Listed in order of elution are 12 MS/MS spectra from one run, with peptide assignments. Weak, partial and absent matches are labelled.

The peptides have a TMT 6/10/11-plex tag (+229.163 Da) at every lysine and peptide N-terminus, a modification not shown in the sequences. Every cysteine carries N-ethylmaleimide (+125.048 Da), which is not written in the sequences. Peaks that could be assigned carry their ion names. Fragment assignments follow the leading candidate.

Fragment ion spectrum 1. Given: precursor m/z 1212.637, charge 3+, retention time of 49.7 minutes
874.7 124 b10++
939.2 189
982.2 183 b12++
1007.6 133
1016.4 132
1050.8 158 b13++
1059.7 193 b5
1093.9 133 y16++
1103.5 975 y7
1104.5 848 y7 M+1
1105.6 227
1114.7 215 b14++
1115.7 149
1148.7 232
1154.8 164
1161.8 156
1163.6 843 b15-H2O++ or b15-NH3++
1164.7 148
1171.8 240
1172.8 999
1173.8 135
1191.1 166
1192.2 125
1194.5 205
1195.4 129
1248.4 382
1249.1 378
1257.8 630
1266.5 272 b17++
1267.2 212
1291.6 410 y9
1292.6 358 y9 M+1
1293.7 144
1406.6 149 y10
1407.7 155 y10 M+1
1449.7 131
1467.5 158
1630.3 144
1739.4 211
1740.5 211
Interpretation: EITEKYPEWLQSHQDSTPPEQFEK via the M+2 peak (prob. 70%); EITEKYPEWLQSHQDSTPPEQ[Deamidated]FEK via the M+1 peak (prob. 5%); none of these (prob. 25%)

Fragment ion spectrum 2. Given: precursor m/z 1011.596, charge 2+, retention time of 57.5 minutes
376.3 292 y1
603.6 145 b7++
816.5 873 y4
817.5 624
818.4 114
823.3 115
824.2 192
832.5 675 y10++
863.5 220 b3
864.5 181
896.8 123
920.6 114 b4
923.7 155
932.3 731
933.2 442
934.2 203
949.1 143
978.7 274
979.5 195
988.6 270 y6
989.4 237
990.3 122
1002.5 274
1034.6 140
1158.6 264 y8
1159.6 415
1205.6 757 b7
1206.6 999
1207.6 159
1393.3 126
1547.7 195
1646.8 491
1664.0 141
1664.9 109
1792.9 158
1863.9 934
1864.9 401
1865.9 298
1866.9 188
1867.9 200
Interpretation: EFKGLGDCLVK via the M+1 peak (prob. 99%)
Taxon: Mus musculus

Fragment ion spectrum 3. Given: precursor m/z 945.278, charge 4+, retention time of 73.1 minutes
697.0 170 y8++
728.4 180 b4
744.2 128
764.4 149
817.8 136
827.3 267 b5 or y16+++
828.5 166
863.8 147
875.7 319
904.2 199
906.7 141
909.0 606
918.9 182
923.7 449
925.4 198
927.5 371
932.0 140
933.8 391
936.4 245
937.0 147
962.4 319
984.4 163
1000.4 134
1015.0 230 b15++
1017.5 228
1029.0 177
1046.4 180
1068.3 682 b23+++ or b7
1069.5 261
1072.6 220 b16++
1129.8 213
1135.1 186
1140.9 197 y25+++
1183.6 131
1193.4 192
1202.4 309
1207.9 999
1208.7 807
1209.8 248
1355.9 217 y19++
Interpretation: EQQIVIQSSGGLSKDDIENMVKN[Deamidated]AEK (prob. 35%); EQQIVIQSSGGLSKDDIEN[Deamidated]MVKNAEK (prob. 35%); none of these (prob. 30%)

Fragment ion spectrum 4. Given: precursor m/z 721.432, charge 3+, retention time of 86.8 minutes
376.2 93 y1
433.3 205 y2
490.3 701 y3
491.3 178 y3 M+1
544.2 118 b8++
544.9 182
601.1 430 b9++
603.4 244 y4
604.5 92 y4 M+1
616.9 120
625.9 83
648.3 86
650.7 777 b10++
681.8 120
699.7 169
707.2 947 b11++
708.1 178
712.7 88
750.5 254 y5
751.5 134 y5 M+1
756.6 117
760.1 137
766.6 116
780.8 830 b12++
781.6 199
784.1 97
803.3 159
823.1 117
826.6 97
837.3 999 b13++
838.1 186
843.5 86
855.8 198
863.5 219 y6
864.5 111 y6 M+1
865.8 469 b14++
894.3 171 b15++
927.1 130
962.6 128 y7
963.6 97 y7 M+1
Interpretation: IED[Dehydrated]GVPQHLVLFLGGK (prob. 55%); IE[Dehydrated]DGVPQHLVLFLGGK (prob. 25%); none of these (prob. 20%)

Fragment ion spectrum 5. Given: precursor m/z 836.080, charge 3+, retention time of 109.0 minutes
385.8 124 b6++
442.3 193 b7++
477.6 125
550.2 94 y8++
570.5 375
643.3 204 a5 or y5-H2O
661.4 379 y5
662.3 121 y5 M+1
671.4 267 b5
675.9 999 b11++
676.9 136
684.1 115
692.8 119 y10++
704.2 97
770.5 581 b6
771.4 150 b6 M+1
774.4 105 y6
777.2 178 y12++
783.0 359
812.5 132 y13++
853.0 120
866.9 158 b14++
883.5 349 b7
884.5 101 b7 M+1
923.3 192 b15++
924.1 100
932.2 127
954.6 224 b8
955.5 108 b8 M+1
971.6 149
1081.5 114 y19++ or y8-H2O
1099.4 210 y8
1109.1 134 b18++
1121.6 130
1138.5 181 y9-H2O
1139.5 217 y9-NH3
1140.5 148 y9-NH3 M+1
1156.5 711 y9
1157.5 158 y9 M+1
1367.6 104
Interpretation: DVGGIVLAN[Ammonia-loss]ACGPCIGQWDR (prob. 75%); none of these (prob. 25%)

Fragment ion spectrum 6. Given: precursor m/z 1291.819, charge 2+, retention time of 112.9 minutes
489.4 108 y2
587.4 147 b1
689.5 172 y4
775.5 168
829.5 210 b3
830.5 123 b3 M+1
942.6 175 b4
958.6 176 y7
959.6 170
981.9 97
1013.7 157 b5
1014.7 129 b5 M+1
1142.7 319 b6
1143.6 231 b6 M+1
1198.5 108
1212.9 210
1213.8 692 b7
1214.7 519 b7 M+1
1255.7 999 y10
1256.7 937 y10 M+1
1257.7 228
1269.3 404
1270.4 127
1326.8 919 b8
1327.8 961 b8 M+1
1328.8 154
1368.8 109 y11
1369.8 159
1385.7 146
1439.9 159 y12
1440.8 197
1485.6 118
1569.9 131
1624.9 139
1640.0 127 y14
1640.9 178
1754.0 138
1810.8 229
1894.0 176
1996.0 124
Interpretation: KIEIAEAIPAEGLVSILK via the M+1 peak (prob. 99%)
Taxon: Mus musculus

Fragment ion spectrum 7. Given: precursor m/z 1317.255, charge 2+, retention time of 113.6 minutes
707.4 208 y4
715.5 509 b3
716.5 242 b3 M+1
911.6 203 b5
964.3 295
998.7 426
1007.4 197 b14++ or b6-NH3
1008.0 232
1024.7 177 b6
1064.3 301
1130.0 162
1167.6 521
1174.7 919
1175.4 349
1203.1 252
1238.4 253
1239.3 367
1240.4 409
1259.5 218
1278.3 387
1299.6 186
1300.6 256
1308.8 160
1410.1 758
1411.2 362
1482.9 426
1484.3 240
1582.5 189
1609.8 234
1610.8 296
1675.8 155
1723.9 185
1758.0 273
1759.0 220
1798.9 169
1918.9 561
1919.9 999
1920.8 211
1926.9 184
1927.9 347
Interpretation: AGKPVICATQMLESMIK via the M+1 peak (prob. 60%); AGKPVICATQ[Deamidated]MLESMIK (prob. 15%); none of these (prob. 25%)

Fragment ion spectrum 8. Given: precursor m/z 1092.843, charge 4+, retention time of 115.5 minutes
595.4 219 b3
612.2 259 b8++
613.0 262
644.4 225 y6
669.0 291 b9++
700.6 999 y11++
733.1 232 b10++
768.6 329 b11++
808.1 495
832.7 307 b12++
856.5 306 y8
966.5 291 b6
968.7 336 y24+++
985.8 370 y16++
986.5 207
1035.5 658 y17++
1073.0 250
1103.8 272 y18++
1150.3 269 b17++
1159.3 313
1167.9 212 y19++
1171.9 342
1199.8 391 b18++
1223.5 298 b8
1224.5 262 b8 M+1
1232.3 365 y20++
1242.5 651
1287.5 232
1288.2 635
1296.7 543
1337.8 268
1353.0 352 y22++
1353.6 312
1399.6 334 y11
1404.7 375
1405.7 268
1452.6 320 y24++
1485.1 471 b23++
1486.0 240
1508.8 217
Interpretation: LHDEEIQELQAQIQEQHVQIDVDVSKPDLTAALR via the M+1 peak (prob. 85%); none of these (prob. 15%)
Taxon: Mus musculus

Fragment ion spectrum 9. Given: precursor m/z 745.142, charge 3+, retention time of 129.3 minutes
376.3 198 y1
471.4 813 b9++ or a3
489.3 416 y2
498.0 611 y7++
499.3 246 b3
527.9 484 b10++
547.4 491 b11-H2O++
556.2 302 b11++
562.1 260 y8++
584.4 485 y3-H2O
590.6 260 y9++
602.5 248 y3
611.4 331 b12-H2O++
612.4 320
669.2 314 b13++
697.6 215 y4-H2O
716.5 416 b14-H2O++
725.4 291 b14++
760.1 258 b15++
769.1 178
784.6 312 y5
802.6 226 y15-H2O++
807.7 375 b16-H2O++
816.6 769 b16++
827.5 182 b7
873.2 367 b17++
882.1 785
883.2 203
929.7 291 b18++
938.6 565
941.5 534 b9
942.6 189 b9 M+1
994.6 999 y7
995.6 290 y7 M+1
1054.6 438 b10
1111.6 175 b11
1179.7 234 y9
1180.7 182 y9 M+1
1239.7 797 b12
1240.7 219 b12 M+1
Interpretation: VAVLGASGGIGQPLS[Dehydrated]LLLK (prob. 70%); none of these (prob. 30%)

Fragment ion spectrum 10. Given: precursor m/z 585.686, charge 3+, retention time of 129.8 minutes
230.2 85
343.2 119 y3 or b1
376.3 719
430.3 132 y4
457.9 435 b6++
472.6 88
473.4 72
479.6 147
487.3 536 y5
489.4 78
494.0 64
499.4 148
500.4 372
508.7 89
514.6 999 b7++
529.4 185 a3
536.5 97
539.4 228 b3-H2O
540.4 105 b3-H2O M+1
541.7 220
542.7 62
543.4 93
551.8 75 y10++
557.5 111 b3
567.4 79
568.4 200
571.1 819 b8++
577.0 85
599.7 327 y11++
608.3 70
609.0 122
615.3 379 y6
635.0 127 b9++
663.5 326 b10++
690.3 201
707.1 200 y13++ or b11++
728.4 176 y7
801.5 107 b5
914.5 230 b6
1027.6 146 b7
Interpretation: LTLPFLLLQGSAD[Dehydrated]R (prob. 50%); LTLPFLLLQGS[Dehydrated]ADR (prob. 35%); none of these (prob. 15%)
Taxon: Mus musculus

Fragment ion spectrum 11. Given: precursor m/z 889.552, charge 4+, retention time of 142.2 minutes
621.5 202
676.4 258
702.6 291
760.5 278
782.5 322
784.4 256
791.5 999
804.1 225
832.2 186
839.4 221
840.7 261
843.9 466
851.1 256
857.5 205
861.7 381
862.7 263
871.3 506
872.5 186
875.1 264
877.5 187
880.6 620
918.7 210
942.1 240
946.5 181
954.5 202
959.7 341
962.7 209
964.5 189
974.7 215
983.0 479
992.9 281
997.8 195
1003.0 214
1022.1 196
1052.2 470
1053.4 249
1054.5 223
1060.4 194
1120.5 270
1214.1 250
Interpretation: no reliable match

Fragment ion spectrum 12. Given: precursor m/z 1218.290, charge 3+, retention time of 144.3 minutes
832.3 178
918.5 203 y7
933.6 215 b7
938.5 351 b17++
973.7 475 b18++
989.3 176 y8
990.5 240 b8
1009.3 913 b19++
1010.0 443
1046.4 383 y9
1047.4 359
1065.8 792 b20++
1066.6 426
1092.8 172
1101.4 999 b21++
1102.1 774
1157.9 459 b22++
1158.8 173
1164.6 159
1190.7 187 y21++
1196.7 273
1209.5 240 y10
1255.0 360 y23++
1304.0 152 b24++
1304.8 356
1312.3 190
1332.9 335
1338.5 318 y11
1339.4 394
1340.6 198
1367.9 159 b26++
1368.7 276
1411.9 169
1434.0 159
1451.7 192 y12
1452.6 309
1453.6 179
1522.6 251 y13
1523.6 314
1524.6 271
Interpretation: VLGAHILGPGAGEMVNEAALALEYGASCEDIAR via the M+1 peak (prob. 85%); none of these (prob. 15%)
Taxon: Mus musculus

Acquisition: The sample material stems from Mus musculus. Tissue homogenized with TCEP and iodoacetamide or NEM alkylation, LysC/trypsin digestion, C18 SPE; nanoLC C18 180 min gradient, data-dependent MS/MS on Orbitrap (Fusion/Velos), some experiments with TMT SPS-MS3 quantitation. enzyme=trypsin. Acquisition: CID on LTQ Orbitrap Velos. The fragment scans are low resolution (about ±0.5 m/z).